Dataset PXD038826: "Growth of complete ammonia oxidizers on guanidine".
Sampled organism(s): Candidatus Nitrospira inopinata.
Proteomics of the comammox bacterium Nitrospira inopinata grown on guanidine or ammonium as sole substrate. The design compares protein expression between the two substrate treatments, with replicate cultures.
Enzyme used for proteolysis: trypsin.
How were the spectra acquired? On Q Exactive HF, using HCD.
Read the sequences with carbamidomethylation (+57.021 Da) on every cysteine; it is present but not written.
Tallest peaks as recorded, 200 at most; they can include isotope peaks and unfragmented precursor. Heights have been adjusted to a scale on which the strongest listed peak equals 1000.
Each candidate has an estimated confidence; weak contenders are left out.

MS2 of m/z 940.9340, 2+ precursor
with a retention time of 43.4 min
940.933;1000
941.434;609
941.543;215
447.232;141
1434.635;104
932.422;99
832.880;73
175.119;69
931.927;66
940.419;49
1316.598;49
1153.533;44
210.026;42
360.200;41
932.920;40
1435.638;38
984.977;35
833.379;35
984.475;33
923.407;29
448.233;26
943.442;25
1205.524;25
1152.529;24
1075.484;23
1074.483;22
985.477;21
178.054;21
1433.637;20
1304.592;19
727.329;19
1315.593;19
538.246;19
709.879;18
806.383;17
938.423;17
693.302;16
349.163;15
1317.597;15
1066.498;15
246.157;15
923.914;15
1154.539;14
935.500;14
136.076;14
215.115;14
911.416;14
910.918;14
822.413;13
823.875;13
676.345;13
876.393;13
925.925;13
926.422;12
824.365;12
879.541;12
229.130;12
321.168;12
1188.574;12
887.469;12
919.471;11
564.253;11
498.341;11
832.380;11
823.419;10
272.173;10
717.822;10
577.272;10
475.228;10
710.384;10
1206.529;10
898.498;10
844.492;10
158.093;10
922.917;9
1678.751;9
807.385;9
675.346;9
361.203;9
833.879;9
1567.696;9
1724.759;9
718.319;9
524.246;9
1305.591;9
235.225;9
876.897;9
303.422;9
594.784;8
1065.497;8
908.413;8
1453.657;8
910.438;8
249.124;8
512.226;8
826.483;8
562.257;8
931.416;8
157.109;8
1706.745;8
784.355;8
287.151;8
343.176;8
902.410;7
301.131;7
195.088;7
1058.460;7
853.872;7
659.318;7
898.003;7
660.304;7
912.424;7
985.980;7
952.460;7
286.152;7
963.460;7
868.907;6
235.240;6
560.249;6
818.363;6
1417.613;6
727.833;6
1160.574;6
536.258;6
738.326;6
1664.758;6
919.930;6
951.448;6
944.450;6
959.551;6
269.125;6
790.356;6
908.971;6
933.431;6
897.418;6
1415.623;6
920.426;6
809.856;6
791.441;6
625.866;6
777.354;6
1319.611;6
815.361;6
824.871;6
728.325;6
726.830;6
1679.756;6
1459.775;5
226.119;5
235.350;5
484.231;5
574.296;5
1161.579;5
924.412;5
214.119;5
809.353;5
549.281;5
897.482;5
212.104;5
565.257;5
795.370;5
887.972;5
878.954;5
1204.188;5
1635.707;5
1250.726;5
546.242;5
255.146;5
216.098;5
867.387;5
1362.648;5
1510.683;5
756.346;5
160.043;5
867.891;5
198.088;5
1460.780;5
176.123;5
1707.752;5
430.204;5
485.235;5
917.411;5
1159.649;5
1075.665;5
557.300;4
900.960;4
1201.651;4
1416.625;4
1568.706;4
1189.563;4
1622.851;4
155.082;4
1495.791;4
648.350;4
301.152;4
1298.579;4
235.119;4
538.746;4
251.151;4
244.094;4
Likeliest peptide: GSFREVMMHIMDSNAR
Est. probability: 0.99
Monoisotopic mass: 1879.8491 Da
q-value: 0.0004
Source protein: Plastocyanin-like domain-containing protein (NITINOP_0723, A0A0S4KVS0)
Residues: 968-983
Protein's organism: Candidatus Nitrospira
Observed mass: 1879.853 Da
Residues whose order the peaks leave open: G1-S2
Ions assigned: y1-H2O (157.11), y1-NH3 (158.09), y1 (175.12), y1 iso1 (176.12), y2-NH3 (229.13), y2 (246.16), internal-HI (251.15), internal-RE (286.15), y3-NH3 (343.18), y3 (360.20), y3 iso1 (361.20), y4-NH3 (430.20), y4 (447.23), y4 iso1 (448.23), b9^2 (538.25), b9^2 iso1 (538.75), a5 (549.28), b5-NH3 (560.25), y5 (562.26), b5 (577.27), b10^2 (594.78), a6 (648.35), b6-NH3 (659.32), b11^2 (660.30), b6 (676.35), y6 (693.30), b12^2 (717.82), b12^2 iso1 (718.32), b7-NH3 (790.36), y13^2 (795.37), y7 (806.38), y7 iso1 (807.39), b14-H2O^2 (809.35), b14-H2O^2 iso1 (809.86), b14^2 (818.36), b15^2 (853.87), y14^2 (868.91), precursor-H2O^2 (931.93), precursor-NH3^2 (932.42), precursor-NH3^2 iso1 (932.92), b8 (938.42), precursor^2 (940.93), precursor^2 iso1 (941.43), y8 (943.44), y8 iso1 (944.45), b9-NH3 (1058.46), y9 (1074.48), b9 (1075.48), a10 (1160.57), a10 iso1 (1161.58), b10 (1188.57), y10 (1205.52), y10 iso1 (1206.53), y11 (1304.59), y11 iso1 (1305.59), b11 (1319.61), y12-H2O (1415.62), y12-H2O iso1 (1416.63), b12-NH3 (1417.61), y12 (1433.64), b12 (1434.64), b12 iso1 (1435.64), b14 (1635.71), a15 (1678.75), a15 iso1 (1679.76), b15 (1706.75), b15 iso1 (1707.75)